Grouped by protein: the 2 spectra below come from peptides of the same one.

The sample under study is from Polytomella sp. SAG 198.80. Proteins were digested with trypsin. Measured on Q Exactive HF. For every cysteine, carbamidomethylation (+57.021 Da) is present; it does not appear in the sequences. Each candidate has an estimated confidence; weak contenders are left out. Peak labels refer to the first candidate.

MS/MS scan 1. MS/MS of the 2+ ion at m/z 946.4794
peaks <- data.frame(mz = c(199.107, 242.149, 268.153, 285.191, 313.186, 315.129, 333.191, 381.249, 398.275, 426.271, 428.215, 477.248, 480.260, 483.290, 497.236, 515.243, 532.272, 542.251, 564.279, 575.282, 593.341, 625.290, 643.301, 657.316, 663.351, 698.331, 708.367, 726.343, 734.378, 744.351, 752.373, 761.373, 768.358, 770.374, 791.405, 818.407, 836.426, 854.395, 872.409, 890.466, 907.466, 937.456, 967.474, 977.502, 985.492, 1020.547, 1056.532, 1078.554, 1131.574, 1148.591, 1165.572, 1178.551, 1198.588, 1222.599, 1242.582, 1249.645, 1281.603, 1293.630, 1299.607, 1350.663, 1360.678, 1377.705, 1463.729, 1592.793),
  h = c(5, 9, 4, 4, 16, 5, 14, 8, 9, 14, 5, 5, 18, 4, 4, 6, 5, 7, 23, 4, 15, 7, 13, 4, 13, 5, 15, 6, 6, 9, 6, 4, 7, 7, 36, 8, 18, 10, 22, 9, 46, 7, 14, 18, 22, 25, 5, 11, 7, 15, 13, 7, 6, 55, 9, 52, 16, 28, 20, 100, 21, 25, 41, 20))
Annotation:
| m/z | ion |
|---|---|
| 333.19 | y2 |
| 480.26 | y3 |
| 593.34 | y4 |
| 708.37 | y5 |
| 836.43 | y6 |
| 907.47 | y7 |
| 1020.55 | y8 |
| 1148.59 | y9 |
| 1249.65 | y10 |
| 1377.71 | y11 |
| 1592.79 | y13 |
| 199.11 | b2 |
| 515.24 | b5 |
| 643.30 | b6 |
| 744.35 | b7 |
| 872.41 | b8 |
| 985.49 | b9 |
| 1056.53 | b10 |
| 1299.61 | b12 |
| 818.41 | y6-H2O |
| 1131.57 | y9-NH3 |
| 1360.68 | y11-NH3 |
| 497.24 | b5-H2O |
| 625.29 | b6-H2O |
| 726.34 | b7-H2O |
| 854.40 | b8-H2O |
| 967.47 | b9-H2O |
| 1281.60 | b12-H2O |
| 242.15 | QI internal |
| 313.19 | QIA internal |
| 315.13 | AQD internal |
| 428.22 | IAQD internal |
| 542.25 | PTSQQ internal |
Candidate: TPTSQQTQIAQDIFWK
Posterior probability: 98%
Could also be: none

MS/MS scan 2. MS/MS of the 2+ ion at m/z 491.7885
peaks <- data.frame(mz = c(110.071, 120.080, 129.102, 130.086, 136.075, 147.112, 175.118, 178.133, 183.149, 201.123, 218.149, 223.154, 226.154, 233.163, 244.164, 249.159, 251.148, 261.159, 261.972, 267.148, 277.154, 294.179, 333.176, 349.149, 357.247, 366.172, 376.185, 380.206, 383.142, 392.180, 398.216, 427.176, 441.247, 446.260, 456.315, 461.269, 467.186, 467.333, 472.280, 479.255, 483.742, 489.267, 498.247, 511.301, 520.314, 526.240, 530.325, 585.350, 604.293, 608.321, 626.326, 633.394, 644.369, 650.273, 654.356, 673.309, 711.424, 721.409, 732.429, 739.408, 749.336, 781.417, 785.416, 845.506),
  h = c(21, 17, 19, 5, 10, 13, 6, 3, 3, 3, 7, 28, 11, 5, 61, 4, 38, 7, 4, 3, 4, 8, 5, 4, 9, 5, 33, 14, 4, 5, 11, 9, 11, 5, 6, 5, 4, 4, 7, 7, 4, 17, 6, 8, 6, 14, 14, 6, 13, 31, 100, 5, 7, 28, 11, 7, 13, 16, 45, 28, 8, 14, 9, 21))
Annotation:
| m/z | ion |
|---|---|
| 147.11 | y1 |
| 244.16 | y2 |
| 357.25 | y3 |
| 585.35 | y5 |
| 732.43 | y6 |
| 845.51 | y7 |
| 251.15 | b2 |
| 398.22 | b3 |
| 511.30 | b4 |
| 626.33 | b5 |
| 739.41 | b6 |
| 129.10 | y1-H2O |
| 130.09 | y1-NH3 |
| 226.15 | y2-H2O |
| 380.21 | b3-H2O |
| 608.32 | b5-H2O |
| 223.15 | a2 |
| 233.16 | LF-CO internal |
| 261.16 | LF internal |
| 376.19 | FLD internal |
| 489.27 | LFLD internal |
| 110.07 | imm H |
| 120.08 | imm F |
Candidate: HLFLDLPK
Posterior probability: 99%
Could also be: none

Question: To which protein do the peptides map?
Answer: methionine--tRNA ligase (PPAR00522_LOCUS8870, A0A7S0UYL9, Polytomella parva).

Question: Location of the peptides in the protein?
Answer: TPTSQQTQIAQDIFWK (139-154), HLFLDLPK (231-238).

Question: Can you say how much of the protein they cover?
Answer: Covered: 24 of 530 residues = 5%.